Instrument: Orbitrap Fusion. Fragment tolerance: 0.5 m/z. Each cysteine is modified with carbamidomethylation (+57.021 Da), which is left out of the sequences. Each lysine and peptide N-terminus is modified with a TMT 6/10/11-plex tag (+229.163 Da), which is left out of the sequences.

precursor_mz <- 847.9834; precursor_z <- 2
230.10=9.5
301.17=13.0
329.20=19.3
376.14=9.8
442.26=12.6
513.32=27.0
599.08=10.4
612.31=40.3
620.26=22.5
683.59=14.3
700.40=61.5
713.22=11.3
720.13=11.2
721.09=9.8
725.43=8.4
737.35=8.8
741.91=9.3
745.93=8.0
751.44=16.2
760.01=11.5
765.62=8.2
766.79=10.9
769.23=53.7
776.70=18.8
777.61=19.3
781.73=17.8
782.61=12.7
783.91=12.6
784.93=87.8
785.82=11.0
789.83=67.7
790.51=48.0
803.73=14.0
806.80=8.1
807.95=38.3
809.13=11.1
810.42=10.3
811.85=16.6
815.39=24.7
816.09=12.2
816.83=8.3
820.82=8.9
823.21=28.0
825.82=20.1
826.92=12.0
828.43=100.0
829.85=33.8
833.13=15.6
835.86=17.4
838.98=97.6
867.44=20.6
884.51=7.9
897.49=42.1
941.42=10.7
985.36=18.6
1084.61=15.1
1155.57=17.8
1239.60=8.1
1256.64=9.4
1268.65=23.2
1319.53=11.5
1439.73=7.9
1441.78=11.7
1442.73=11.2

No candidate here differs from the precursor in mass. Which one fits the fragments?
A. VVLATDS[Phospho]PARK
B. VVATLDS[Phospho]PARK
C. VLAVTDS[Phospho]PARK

C

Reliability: 99%
Fragment annotation: y(1) +K at 376.14 | y(4) +PAR at 700.40 | y(5) +S[Phospho] at 867.44 | b(1) +V at 329.20 | b(2) +L at 442.26 | b(3) +A at 513.32 | b(4) +V at 612.31 | b(6) +TD at 828.43 | b(10) at 1319.53 | y(6)-H3PO4 at 884.51 | y(8)-H3PO4 at 1084.61 | y(9)-H3PO4 at 1155.57 | y(10)-H3PO4 at 1268.65 | b(6)-H2O at 810.42 | b(7)-H3PO4 at 897.49 | a(1) at 301.17 | parent-H2O^2 at 838.98